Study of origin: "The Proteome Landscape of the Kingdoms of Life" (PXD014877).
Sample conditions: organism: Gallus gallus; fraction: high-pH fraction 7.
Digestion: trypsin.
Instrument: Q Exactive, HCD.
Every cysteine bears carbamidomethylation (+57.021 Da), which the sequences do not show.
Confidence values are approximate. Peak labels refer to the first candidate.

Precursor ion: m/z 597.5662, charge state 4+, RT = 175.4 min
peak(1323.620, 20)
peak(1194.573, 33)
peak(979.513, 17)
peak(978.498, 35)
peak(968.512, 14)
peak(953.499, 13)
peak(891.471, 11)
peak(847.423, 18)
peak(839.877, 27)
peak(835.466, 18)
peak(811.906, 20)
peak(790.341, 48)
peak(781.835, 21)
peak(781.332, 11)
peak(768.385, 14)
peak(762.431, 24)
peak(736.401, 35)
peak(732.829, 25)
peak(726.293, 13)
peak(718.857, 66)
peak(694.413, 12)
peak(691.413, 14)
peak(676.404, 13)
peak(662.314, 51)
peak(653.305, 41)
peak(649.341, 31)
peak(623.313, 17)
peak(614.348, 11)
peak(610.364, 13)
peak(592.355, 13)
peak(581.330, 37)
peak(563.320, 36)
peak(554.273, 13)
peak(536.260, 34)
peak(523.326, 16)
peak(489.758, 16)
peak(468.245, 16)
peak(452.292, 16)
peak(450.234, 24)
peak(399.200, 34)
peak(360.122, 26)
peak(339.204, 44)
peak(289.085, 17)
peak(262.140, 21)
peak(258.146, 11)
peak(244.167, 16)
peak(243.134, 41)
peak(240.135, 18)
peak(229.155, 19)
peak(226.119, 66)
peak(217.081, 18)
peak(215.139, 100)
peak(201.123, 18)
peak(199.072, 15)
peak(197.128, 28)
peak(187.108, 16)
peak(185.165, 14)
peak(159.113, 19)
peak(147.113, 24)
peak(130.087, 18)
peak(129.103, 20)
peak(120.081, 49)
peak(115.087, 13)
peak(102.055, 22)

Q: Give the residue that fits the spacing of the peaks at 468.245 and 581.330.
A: Subtraction gives 113.085, which matches the residue mass of leucine or isoleucine (L/I) (113.084).

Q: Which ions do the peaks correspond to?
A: y1 +K (147.113), y2 +D (262.140), y3 +H (399.200), y4 +H (536.260), y5 +L (649.341), y6 +I (762.431), y7 +E (891.471), y8 +S (978.498), y8^2 (489.758), y9^2 +E (554.273), y10 +S (1194.573), y11 +E (1323.620), y11^2 (662.314), y12^2 +I (718.857), y13^2 +V (768.385), y14^2 +S (811.906), y15^2 +A (847.423), b2 +EL (243.134), b4 +PQ (468.245), b5 +L (581.330), b6 +L (694.413), y1-H2O (129.103), y1-NH3 (130.087), y11-H2O^2 (653.305), b4-H2O (450.234), b5-H2O (563.320), b6-H2O (676.404), b8-NH3 (835.466), a1 (102.055), a2 (215.139), int. SV-CO (159.113), int. SV (187.108), int. ES-H2O (199.072), int. ES (217.081), int. PQ (226.119), int. ASV-H2O (240.135), int. ASV (258.146), int. LPQ (339.204), int. PQLLA (523.326)

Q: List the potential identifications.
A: {"ELPQLLASVIESESEILHHDK": "firm"}

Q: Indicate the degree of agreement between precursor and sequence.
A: A theoretical m/z of 597.5668 puts the error at -1.0 ppm.

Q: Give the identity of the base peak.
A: The peak at m/z 215.139 comes from a2, that is, the first 2 residues (EL), charge 1+, minus CO.

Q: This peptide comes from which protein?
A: Ubiquitin protein ligase E3 component n-recognin 4 (UBR4, A0A8V0ZKZ2, Gallus gallus), residues 31 to 51.

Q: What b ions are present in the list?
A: b2, b4, b5 and b6.